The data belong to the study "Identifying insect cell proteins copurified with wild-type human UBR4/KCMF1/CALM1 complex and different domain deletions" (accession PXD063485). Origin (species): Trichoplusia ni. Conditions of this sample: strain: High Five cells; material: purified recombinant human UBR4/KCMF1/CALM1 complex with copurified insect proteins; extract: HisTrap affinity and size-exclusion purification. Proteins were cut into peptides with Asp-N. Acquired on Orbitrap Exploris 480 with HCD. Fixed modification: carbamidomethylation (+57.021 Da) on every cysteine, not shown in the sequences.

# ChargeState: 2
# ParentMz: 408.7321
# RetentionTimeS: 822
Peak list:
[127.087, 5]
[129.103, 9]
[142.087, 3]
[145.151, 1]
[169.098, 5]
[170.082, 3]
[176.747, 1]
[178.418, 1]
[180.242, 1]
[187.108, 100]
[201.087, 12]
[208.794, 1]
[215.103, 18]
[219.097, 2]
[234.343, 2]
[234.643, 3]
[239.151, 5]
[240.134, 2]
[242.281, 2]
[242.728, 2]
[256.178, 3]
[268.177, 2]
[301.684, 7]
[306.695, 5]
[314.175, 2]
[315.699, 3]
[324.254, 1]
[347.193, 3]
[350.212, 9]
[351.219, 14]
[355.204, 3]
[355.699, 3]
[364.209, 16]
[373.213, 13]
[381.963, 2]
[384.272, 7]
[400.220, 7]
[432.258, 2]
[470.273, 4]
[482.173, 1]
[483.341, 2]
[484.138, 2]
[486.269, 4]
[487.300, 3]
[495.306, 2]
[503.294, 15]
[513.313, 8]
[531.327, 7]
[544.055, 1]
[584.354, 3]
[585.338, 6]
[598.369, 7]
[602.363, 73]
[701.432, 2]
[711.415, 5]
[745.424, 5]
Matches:
1) DVVRKEA (prob. 99%)
PTMs: none
Elemental formula: C34H61N11O12
Calculated mass: 815.4501 Da
Precursor error: -0.6 ppm
Backbone bonds with an ion: 6 of 6
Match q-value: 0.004
Neutral mass: 815.450 Da
Peptide ends: one end was not made by the enzyme
Residues whose order the peaks leave open: none
Fragment ions:
y(2)+ +EA: 219.097
y(3)+ +K: 347.193
y(4)+ +R: 503.294
y(5)+ +V: 602.363
y(5)++: 301.684
y(6)+ +V: 701.432
y(6)++: 351.219
b(2)+ +DV: 215.103
b(3)+ +V: 314.175
b(4)+ +R: 470.273
b(5)+ +K: 598.369
b(6)++ +E: 364.209
y(2)-H2O+: 201.087
y(4)-NH3+: 486.269
y(5)-H2O+: 584.354
y(5)-NH3+: 585.338
b(6)-H2O++: 355.204
b(6)-NH3++: 355.699
a(2)+: 187.108
precursor-NH3++: 400.220
int. VR: 256.178
int. VRK: 384.272
int. VVRK: 483.341
int. VRKE: 513.313